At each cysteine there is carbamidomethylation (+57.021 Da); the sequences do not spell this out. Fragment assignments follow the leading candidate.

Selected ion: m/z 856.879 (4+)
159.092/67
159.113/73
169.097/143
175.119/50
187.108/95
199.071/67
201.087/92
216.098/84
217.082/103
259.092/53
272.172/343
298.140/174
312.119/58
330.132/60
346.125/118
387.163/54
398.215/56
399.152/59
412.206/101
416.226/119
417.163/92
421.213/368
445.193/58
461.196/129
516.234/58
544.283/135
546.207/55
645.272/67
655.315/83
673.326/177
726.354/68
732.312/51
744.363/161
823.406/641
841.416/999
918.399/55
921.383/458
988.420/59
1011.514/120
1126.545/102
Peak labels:
y1: 175.119
y2: 272.172
y4: 416.226
y5: 544.283
y6: 673.326
y7: 744.363
y8: 841.416
y8++: 421.213
y10: 1011.514
b2: 187.108
b4: 445.193
b5: 516.234
b6: 645.272
b9: 988.420
y4-H2O: 398.215
y6-H2O: 655.315
y7-H2O: 726.354
y8-H2O: 823.406
y8-H2O++: 412.206
b2-H2O: 169.097
b3-H2O: 298.140
a2: 159.113
SE-H2O internal: 199.071
EA internal: 201.087
SQ internal: 216.098
SE internal: 217.082
EE internal: 259.092
EEA-H2O internal: 312.119
EEA internal: 330.132
SEE internal: 346.125
SEEA internal: 417.163
Imm-W: 159.092
Putative peptide: VSEEAESQQWDTSKGDQVS(ph)QNGLPAEQGSPR - outside chance, 35% / VSEEAESQQWDTS(ph)KGDQVSQNGLPAEQGSPR - outside chance, 30% / VSEEAESQQWDT(ph)SKGDQVSQNGLPAEQGSPR - outside chance, 20% / none of these - outside chance, 15%
Positional isomers that this scan does not fully resolve.
Organism: Mus musculus
Precursor neutral mass: 3423.487 Da

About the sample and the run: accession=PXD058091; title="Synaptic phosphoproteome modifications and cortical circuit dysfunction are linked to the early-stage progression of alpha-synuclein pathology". The sample was taken from Mus musculus. The sample: strain: C57; material: sensorimotor cortex homogenate; treatment: monomeric alpha-synuclein (control); time: 3 months post-injection; extract: phosphopeptide enrichment (PolyMAC). Protease for the digest: trypsin. Acquisition details: instrument Orbitrap Fusion Lumos, fragmentation HCD.